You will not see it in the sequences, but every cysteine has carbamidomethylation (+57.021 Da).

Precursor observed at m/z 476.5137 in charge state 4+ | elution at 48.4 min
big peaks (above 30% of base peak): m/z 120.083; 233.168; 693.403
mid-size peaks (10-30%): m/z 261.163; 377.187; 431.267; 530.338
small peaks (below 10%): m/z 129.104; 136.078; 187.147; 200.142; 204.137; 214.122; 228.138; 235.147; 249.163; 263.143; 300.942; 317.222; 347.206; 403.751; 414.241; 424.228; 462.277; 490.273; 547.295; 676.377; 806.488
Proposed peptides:
#1 TLVNDNIDIITLEHHR, 0.60
#2 other, 0.40
Neutral mass: 1902.026 Da
Identified fragments:
* 187.147 = a2

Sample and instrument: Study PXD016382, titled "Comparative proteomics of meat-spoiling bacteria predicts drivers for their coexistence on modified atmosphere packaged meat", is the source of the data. Recorded for this sample: material: bacterial cells; medium: meat simulation medium; time: exponential growth phase. Protease: trypsin. Instrument = Q Exactive HF-X; fragmentation = HCD.